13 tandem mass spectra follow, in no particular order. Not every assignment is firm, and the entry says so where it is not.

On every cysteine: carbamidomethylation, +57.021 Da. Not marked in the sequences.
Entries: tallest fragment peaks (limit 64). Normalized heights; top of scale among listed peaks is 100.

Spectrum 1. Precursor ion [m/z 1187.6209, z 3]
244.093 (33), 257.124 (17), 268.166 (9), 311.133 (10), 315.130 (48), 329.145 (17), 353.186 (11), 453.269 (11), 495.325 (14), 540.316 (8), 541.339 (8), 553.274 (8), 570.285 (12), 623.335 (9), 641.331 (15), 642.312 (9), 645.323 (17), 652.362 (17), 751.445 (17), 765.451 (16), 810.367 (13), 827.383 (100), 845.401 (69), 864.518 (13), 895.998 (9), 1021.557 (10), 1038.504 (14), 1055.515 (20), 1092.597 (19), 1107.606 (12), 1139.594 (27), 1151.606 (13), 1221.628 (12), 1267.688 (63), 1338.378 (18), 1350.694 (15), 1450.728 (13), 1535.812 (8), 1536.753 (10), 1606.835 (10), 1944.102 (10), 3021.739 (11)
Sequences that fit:
#1 TLASNTAGEPILEAQIQQAEEVKPVAVQQLGGEAA (60%)
Observed mass: 3559.841 Da
Fragment ions:
ion	m/z
b(9)-H2O	827.38
b(9)	845.40
y(13)	1267.69
internal GGEA	315.13
internal GGE	244.09
y(12)	1139.59
y(7)	645.32
y(4)-H2O	329.15
internal QQ	257.12
internal PILEAQ	652.36
b(7)-H2O	641.33
b(14)-H2O	1350.69
b(11)-NH3	1038.50
b(12)-NH3	1151.61
b(6)-H2O	570.29
internal EPIL	453.27
y(16)-H2O	1606.84
b(7)-NH3	642.31
b(3)-H2O	268.17

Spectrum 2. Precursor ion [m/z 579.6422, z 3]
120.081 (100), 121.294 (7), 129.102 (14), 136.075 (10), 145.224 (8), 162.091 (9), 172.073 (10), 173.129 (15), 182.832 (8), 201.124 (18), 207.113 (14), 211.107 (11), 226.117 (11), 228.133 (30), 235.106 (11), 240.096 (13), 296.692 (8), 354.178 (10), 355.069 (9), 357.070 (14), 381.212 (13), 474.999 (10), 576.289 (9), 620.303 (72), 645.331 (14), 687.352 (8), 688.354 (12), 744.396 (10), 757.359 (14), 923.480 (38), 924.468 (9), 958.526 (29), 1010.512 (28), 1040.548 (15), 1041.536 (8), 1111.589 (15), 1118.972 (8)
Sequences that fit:
#1 VQQGNVAGILHPDNFK (90%)
Observed mass: 1735.905 Da
Fragment ions:
ion	m/z
immonium F	120.08
y(5)	620.30
b(2)	228.13
y(9)	1040.55
y(10)	1111.59
y(6)	757.36
y(1)-H2O	129.10
b(2)-NH3	211.11

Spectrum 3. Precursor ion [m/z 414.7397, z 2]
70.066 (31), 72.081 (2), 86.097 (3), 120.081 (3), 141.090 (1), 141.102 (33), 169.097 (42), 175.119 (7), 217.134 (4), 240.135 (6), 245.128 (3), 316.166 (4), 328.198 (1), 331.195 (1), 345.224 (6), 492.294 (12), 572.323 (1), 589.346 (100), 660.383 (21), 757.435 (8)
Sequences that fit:
#1 APAPFAVR (99%)
Species: Verticillium dahliae; Observed mass: 827.465 Da
Fragment ions:
ion	m/z
y(5)	589.35
b(2)	169.10
a(2)	141.10
immonium P	70.07
y(6)	660.38
y(4)	492.29
y(7)	757.44
y(1)	175.12
y(3)	345.22
b(3)	240.14
internal APF	316.17
internal PF-CO	217.13
immonium F	120.08
internal PF	245.13
immonium V	72.08
y(5)-NH3	572.32
y(3)-NH3	328.20

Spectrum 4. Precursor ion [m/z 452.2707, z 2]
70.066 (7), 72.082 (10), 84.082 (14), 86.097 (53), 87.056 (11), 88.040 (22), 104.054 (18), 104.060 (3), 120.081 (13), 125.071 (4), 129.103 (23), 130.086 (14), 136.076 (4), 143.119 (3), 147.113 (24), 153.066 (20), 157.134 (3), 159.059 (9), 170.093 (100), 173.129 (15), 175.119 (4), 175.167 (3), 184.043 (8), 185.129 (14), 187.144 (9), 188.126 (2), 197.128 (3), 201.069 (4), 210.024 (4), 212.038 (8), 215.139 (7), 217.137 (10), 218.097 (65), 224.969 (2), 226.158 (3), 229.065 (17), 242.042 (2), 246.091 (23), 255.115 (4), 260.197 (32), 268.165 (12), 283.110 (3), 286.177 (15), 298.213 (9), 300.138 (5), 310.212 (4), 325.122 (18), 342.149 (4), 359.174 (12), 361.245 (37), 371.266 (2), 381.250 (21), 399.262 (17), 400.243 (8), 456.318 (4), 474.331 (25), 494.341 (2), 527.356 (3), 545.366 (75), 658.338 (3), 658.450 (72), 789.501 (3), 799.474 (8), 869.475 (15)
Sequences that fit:
#1 NMLALTLK (99%)
Species: Verticillium dahliae; Observed mass: 902.527 Da
Fragment ions:
ion	m/z
y(5)	545.37
y(6)	658.45
a(2)	218.10
immonium L/I	86.10
y(3)	361.25
y(2)	260.20
y(4)	474.33
y(1)	147.11
y(1)-H2O	129.10
b(2)	246.09
immonium M	104.05
internal LALT	399.26
b(2)-NH3	229.07
internal ALT	286.18
y(1)-NH3	130.09
internal LA	185.13
immonium K-NH3	84.08
b(3)	359.17
internal ALT-H2O	268.17
a(1)	87.06
internal LT-CO	187.14
internal LAL	298.21
internal LT	215.14
b(3)-NH3	342.15
y(4)-H2O	456.32
internal LA-CO	157.13
y(5)-H2O	527.36
internal LT-H2O	197.13

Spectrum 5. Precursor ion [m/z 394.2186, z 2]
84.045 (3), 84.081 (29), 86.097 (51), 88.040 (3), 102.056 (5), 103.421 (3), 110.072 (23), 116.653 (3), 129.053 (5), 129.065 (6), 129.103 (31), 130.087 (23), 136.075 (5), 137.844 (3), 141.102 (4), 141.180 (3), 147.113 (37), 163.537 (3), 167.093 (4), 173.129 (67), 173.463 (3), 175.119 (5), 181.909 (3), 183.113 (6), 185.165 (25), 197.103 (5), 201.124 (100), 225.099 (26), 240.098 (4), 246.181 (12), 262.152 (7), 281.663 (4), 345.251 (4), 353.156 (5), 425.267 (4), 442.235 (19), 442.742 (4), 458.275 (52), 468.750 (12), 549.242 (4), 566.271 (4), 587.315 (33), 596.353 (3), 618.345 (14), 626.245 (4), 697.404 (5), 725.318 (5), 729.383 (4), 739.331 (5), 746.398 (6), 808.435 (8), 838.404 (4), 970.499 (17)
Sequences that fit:
#1 SIEPVSR (85%)
Observed mass: 786.423 Da
Fragment ions:
ion	m/z
b(2)	201.12
a(2)	173.13
y(4)	458.28
immonium L/I	86.10
y(5)	587.32
y(2)	262.15
b(2)-H2O	183.11
immonium E	102.06
y(1)	175.12
immonium E-H2O	84.05

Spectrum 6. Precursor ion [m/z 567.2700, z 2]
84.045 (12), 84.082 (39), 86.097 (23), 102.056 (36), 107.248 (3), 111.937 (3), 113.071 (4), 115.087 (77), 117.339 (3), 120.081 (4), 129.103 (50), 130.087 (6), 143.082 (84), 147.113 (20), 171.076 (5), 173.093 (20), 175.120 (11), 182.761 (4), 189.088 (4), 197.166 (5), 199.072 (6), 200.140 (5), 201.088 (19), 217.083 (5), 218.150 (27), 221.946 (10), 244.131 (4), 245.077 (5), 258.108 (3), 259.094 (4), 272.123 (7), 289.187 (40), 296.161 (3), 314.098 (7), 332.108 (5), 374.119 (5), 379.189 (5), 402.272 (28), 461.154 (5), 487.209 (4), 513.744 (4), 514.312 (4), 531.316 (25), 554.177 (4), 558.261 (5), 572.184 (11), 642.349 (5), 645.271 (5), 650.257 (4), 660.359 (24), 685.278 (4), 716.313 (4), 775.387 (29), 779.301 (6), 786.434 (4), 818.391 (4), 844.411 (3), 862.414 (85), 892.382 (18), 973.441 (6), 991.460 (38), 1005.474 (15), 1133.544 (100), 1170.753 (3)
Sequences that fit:
#1 AAESDEELAAK (99%)
Species: Verticillium dahliae; Observed mass: 1132.525 Da
Fragment ions:
ion	m/z
y(8)	862.41
b(2)	143.08
a(2)	115.09
y(1)-H2O	129.10
y(3)	289.19
immonium K-NH3	84.08
y(9)	991.46
immonium E	102.06
y(7)	775.39
y(4)	402.27
y(2)	218.15
y(5)	531.32
y(6)	660.36
immonium L/I	86.10
internal AE-CO	173.09
y(1)	147.11
internal AE	201.09
immonium E-H2O	84.05
b(3)	272.12
internal ESD-H2O	314.10
internal ES-H2O	199.07
y(9)-H2O	973.44
y(1)-NH3	130.09
internal DE	245.08
prec-H2O^2+	558.26
internal ESD	332.11
internal ES	217.08
internal ESDE	461.15
internal DEE	374.12
y(7)-H2O^2+	379.19
y(2)-H2O	200.14
y(6)-H2O	642.35
internal ES-CO	189.09
a(3)	244.13
internal EE	259.09
y(8)-H2O	844.41

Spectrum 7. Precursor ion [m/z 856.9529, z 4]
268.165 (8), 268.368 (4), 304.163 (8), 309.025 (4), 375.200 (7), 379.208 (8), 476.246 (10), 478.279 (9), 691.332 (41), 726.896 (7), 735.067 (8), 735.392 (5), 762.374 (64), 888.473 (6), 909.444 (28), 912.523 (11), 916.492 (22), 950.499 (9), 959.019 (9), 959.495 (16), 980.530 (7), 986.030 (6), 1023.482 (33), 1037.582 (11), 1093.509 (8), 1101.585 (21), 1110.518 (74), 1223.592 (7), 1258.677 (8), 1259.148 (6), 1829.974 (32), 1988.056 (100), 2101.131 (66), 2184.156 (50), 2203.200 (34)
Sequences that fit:
#1 (+42.01)-SQSLRPYLQAVRSSLTSALTLSNFASQTAER (90%)
Species: Verticillium dahliae; Observed mass: 3423.782 Da
Fragment ions:
ion	m/z
b(18)	1988.06
y(10)	1110.52
b(19)	2101.13
y(7)	762.37
b(20)-H2O	2184.16
y(6)	691.33
y(9)	1023.48
b(16)	1829.97
y(8)	909.44
b(20)^2+	1101.59
y(4)	476.25
b(17)^2+	959.02
b(17)-NH3^2+	950.50
b(23)^2+	1258.68
y(10)-NH3	1093.51
y(2)	304.16
y(11)	1223.59
y(3)	375.20
b(18)-NH3^2+	986.03
b(24)^3+	888.47

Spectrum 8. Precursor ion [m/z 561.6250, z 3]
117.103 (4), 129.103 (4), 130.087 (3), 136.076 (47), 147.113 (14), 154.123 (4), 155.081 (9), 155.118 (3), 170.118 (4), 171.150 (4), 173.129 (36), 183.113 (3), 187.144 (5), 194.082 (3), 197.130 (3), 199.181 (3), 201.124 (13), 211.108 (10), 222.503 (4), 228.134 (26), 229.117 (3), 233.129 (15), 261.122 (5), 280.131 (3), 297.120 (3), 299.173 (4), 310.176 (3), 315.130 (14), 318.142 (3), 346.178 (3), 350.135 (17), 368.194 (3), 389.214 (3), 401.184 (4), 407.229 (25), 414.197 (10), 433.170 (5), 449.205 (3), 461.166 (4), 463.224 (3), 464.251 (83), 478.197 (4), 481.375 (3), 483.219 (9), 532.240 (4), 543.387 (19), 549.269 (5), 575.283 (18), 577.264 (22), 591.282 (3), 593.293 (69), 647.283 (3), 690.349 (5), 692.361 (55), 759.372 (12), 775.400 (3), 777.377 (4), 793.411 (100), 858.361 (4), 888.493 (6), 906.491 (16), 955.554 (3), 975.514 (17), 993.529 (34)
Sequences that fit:
#1 VQADYLSLTVEGPYK (99%)
Species: Verticillium dahliae; Observed mass: 1681.853 Da
Fragment ions:
ion	m/z
y(7)	793.41
y(4)	464.25
y(5)	593.29
y(6)	692.36
immonium Y	136.08
internal LS-CO	173.13
y(9)	993.53
b(2)	228.13
y(3)	407.23
b(5)	577.26
y(5)-H2O	575.28
y(9)-H2O	975.51
internal ADY	350.14
y(8)	906.49
internal PY-CO	233.13
internal QAD	315.13
y(1)	147.11
internal LS	201.12
b(7)-H2O	759.37
b(4)	414.20
b(2)-NH3	211.11
internal GP	155.08
b(6)	690.35
a(5)	549.27
internal PY	261.12
y(1)-H2O	129.10
b(3)	299.17
internal QADY	478.20
b(7)	777.38
internal LS-H2O	183.11
internal VE	229.12
y(2)	310.18
y(7)-H2O	775.40
y(1)-NH3	130.09

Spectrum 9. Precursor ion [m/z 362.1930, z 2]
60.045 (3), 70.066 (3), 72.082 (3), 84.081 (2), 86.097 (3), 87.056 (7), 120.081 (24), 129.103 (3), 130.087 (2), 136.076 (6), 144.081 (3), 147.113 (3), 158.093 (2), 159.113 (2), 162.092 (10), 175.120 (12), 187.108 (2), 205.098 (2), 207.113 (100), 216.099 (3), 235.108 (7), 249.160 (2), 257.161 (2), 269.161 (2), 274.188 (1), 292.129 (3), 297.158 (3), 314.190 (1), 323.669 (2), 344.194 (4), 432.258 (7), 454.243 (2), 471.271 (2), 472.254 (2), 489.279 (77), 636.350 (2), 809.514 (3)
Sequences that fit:
#1 SFGASVR (99%)
Species: Verticillium dahliae; Observed mass: 722.371 Da
Fragment ions:
ion	m/z
a(2)	207.11
y(5)	489.28
immonium F	120.08
y(1)	175.12
b(2)	235.11
y(4)	432.26
y(3)-NH3	344.19
immonium V	72.08
a(1)	60.05
b(3)	292.13
internal GAS	216.10
y(2)-NH3	257.16
y(1)-NH3	158.09
y(5)-NH3	472.25
y(5)-H2O	471.27
y(6)	636.35
internal SV	187.11
internal FG	205.10
internal SV-CO	159.11
y(2)	274.19

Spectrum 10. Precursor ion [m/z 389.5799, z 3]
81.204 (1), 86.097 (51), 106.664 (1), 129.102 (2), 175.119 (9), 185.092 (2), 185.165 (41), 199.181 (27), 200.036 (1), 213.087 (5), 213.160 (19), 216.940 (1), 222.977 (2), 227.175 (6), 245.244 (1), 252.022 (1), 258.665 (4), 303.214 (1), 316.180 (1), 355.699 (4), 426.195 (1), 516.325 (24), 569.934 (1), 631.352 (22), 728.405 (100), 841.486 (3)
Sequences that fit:
#1 LVIIPDGGVKR (99%)
Observed mass: 1165.718 Da
Fragment ions:
ion	m/z
y(7)	728.41
immonium L/I	86.10
a(2)	185.17
internal II-CO	199.18
y(5)	516.33
y(6)	631.35
b(2)	213.16
y(1)	175.12
internal II	227.18
internal PD	213.09
y(7)-H2O^2+	355.70
y(5)^2+	258.67
y(8)	841.49
internal PD-CO	185.09
y(2)	303.21
y(6)^2+	316.18

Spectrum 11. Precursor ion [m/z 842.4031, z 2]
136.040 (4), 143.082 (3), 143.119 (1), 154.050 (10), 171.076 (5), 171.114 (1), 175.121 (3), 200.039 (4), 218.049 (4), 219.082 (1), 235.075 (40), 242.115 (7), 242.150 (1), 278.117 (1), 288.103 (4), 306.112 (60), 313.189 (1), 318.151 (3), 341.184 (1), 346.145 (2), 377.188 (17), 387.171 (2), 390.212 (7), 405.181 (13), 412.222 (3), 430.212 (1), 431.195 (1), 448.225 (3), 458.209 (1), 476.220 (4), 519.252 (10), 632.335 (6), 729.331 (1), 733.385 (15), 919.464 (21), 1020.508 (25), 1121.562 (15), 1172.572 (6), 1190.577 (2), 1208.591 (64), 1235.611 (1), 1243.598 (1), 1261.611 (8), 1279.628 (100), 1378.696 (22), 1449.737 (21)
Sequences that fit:
#1 SM(+15.99)AVASTTWTIENTR (99%)
Species: Verticillium dahliae; Observed mass: 1682.792 Da
Fragment ions:
ion	m/z
y(11)	1279.63
y(10)	1208.59
b(3)	306.11
b(2)	235.08
y(8)	1020.51
y(12)	1378.70
y(7)	919.46
y(13)	1449.74
a(4)	377.19
y(6)	733.39
y(9)	1121.56
b(4)	405.18
y(4)	519.25
y(11)-H2O	1261.61
y(3)	390.21
b(3)-CH4SO	242.12
y(5)	632.34
b(2)-CH4SO	171.08
b(3)-H2O	288.10
b(5)	476.22
y(1)	175.12
b(5)-CH4SO	412.22
internal M(+15.99)AV	318.15
a(5)	448.23
b(4)-H2O	387.17
y(10)-H2O	1190.58
internal M(+15.99)A	219.08
b(5)-H2O	458.21
a(3)	278.12
internal AV	171.11
internal AVA	242.15
b(4)-CH4SO	341.18
internal AV-CO	143.12

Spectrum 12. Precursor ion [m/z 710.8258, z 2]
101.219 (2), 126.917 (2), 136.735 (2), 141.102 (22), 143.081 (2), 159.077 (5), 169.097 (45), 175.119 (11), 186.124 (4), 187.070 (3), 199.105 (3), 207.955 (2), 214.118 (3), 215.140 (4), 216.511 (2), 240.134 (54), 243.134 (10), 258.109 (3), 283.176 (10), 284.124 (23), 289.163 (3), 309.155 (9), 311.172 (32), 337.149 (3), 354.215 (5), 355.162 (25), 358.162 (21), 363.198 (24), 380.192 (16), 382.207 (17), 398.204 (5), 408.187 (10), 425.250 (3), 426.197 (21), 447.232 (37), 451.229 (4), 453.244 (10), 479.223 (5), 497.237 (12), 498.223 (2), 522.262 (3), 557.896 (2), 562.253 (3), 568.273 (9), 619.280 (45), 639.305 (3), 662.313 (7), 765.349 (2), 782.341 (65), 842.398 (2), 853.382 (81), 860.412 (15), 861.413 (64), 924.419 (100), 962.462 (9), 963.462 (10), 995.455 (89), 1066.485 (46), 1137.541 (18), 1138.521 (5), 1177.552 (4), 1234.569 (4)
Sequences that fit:
#1 DAPAAAAAYGDSAGGR (99%)
Species: Verticillium dahliae; Observed mass: 1419.637 Da
Fragment ions:
ion	m/z
y(10)	924.42
y(11)	995.46
y(9)	853.38
y(8)	782.34
internal APA	240.13
y(12)	1066.49
internal AP	169.10
y(7)	619.28
y(5)	447.23
internal APAA	311.17
b(4)	355.16
b(3)	284.12
internal AP-CO	141.10
b(5)	426.20
y(13)	1137.54
internal PAAAA	382.21
b(6)	497.24
y(1)	175.12
internal PAAAAA	453.24
b(5)-H2O	408.19
b(7)	568.27
b(6)-H2O	479.22
a(5)	398.20
a(2)	159.08
y(14)	1234.57
y(6)	562.25
b(4)-H2O	337.15
b(8)	639.31
y(3)	289.16
b(2)	187.07
internal AAA	214.12
y(11)^2+	498.22
internal AA	143.08

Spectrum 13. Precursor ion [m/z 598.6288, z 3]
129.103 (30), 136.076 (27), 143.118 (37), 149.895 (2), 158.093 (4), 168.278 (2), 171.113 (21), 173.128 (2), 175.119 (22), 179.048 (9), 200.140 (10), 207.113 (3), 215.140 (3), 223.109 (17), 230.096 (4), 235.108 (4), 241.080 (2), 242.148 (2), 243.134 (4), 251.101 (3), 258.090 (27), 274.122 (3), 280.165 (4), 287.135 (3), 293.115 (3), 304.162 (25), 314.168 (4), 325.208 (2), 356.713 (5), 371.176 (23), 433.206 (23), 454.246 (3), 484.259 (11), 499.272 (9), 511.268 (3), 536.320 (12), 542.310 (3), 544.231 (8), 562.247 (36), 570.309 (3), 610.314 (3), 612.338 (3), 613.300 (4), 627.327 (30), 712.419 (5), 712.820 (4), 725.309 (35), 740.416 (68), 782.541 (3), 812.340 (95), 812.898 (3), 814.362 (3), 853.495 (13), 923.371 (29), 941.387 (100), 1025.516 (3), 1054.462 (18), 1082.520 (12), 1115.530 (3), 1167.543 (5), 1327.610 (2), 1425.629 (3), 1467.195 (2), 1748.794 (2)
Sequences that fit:
#1 GLAKPCLLESYEEER (99%)
Observed mass: 1792.865 Da
Fragment ions:
ion	m/z
y(7)	941.39
y(6)	812.34
b(7)	740.42
a(2)	143.12
y(4)	562.25
y(5)	725.31
b(6)	627.33
y(7)-H2O	923.37
internal PC	258.09
immonium Y	136.08
y(2)	304.16
internal PCL	371.18
y(3)	433.21
y(1)	175.12
b(2)	171.11
y(8)	1054.46
internal SY-CO	223.11
b(8)	853.50
internal PCLL	484.26
internal AK	200.14
internal KPCL	499.27
y(4)-H2O	544.23
a(7)	712.42
y(9)	1167.54
internal PCLLE	613.30
y(11)^2+	712.82
internal PC-CO	230.10
b(6)^2+	314.17
y(1)-NH3	158.09
internal LE	243.13
internal CL	274.12
internal YE	293.12
internal SY	251.10
internal LE-CO	215.14
y(2)-NH3	287.14
b(3)	242.15

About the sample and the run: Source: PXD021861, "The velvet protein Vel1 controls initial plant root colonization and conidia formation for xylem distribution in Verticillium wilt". The sample was obtained from Verticillium dahliae JR2. Digestion: trypsin. Analysis was carried out on Q Exactive HF. Where isotope peaks gave a fragment's charge, it was converted to its singly charged m/z.